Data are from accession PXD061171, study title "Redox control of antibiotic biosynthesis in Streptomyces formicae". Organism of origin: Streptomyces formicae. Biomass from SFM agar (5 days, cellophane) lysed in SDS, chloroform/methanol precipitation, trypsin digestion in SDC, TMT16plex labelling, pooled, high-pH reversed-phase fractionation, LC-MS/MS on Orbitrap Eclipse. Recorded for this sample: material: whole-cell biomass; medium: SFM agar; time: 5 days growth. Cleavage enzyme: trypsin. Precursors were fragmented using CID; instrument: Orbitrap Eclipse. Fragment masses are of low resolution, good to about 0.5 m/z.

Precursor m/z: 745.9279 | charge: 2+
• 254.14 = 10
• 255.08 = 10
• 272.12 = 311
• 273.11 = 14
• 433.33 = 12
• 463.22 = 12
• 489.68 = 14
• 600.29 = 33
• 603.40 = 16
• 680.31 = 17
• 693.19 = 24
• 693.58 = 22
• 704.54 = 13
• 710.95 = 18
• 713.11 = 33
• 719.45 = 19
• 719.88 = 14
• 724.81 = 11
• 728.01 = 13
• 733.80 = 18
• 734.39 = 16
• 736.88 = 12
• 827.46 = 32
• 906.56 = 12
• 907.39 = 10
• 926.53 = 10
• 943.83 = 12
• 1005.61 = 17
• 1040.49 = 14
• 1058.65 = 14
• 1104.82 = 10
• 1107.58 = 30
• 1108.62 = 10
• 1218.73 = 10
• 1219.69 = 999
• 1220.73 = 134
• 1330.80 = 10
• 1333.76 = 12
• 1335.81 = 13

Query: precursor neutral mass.
1489.841 Da; that is (m/z − 1.00728) times 2.

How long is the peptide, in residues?
11 residues long.

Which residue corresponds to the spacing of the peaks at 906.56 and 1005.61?
The spacing of 99.05 matches valine (V), whose residue mass is 99.07.

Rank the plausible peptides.
[TMTpro]-QGITTTVVDPR
Estimated probability: 99%

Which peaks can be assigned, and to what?
1219.69 b9, 272.12 y2, 1220.73 b9 13C, 1005.61 b7, 906.56 b6

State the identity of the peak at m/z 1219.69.
The ion at m/z 1219.69 is b9, corresponding to the first 9 residues (QGITTTVVD), charge 1+.

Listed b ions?
b6, b7 and b9.

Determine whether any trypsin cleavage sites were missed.
Zero missed sites.

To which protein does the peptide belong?
1-deoxy-D-xylulose-5-phosphate synthase (dxs, A0A291QIA1), residues 525 to 535.